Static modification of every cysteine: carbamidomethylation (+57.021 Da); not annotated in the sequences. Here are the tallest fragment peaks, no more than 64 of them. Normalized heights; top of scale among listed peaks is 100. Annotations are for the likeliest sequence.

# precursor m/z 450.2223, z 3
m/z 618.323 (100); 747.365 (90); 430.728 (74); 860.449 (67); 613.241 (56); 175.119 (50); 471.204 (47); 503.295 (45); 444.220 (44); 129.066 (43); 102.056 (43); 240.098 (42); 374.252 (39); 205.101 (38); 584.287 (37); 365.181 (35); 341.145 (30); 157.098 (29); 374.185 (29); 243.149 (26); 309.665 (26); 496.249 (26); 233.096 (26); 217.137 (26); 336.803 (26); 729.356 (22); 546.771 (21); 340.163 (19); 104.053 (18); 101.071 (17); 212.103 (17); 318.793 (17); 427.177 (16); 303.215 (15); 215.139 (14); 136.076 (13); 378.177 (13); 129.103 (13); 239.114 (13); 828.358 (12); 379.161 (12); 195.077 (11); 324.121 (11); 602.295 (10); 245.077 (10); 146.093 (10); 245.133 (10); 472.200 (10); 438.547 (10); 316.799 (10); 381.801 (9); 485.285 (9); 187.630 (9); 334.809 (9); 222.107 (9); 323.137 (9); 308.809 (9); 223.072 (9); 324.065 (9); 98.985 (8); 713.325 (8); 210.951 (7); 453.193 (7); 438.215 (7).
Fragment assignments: 175.119 = y(1)+ +R, 303.215 = y(2)+ +K, 374.252 = y(3)+ +A, 187.630 = y(3)++, 503.295 = y(4)+ +E, 618.323 = y(5)+ +D, 309.665 = y(5)++, 747.365 = y(6)+ +E, 374.185 = y(6)++, 860.449 = y(7)+ +L, 430.728 = y(7)++, 496.249 = y(8)++ +M, 546.771 = y(9)++ +T, 602.295 = b(5)+, 485.285 = y(4)-H2O+, 243.149 = y(4)-H2O++, 729.356 = y(6)-H2O+, 365.181 = y(6)-H2O++, 239.114 = b(2)-H2O+, 240.098 = b(2)-NH3+, 340.163 = b(3)-H2O+, 341.145 = b(3)-NH3+, 471.204 = b(4)-H2O+, 584.287 = b(5)-H2O+, 713.325 = b(6)-H2O+, 828.358 = b(7)-H2O+, 101.071 = a(1)+, 444.220 = precursor-H2O+++, 205.101 = int. TM-CO, 217.137 = int. ML-CO, 233.096 = int. TM, 245.077 = int. ED, 245.133 = int. ML, 102.056 = E immonium, 104.053 = M immonium
Possible identities: {"QQTMLEDEAKR": "99%"}
Molecular formula: C54H93N17O21S | Precursor error: -0.1 ppm | Precursor neutral mass: 1347.645 Da

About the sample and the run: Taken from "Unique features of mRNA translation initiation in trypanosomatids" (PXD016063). Species listed for the study: Leishmania tarentolae and Trypanosoma cruzi strain CL Brener. Digest: trypsin. Measurements were performed with Q Exactive as the instrument.